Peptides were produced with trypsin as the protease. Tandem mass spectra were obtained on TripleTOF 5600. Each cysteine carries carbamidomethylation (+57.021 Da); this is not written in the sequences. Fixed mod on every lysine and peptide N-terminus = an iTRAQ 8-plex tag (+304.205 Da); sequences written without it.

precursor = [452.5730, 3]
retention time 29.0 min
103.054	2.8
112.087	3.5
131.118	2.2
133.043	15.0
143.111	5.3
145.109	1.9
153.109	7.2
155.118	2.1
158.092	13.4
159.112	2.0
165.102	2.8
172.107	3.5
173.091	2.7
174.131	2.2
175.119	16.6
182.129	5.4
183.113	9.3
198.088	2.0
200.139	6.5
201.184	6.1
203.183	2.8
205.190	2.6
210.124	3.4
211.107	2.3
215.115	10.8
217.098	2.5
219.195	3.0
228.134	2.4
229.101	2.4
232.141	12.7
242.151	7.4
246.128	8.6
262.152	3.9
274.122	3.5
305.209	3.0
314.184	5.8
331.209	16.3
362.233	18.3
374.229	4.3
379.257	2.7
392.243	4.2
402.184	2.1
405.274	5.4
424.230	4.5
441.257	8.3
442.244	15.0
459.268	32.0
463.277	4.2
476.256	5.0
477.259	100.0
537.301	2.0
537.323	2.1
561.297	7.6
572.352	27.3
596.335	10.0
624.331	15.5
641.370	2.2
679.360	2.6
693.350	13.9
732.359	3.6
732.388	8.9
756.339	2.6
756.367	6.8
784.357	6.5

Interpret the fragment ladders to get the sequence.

The precursor, m/z 452.5730 with charge state 3+, has neutral mass 1354.697 Da.

Start at 19.018 (water plus a proton) and follow the y series from the C-terminus:
y1 175.119: +156.101 = R
y2 232.141: +57.022 = G
y3 331.209: +99.068 = V
y4 459.268: +128.059 = Q
y5 572.352: +113.084 = L/I
y6 732.388: +160.036 = C(+57.02)
Step from the final y ion to the whole peptide (MH+): 623.32 = residues not identified by this step

Reading the b ions from the N-terminus, with a proton (1.007) as the start:
b1 362.233: +361.226 = G with the terminal +304.21
b2 477.259: +115.026 = D
b3 624.331: +147.072 = F
b4 784.357: +160.026 = C(+57.02)

Matched to GDFCIQVGR, 1354.697 Da calc. Caveat: nothing in these steps tells L from I.

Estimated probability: 99%
Identified fragments: y1 = 175.119; y2 = 232.141; y3 = 331.209; y4 = 459.268; y5 = 572.352; y6 = 732.388; b1 = 362.233; b2 = 477.259; b3 = 624.331; b4 = 784.357; y1-NH3 = 158.092; y2-NH3 = 215.115; y3-NH3 = 314.184; y4-H2O = 441.257; y4-NH3 = 442.244; a3 = 596.335; a4 = 756.367; int(QV-CO) = 200.139; int(QV) = 228.134; int(IQ) = 242.151; int(CI-CO) = 246.128; int(CI) = 274.122; imm(R-NH3) = 112.087; imm(C(cam)) = 133.043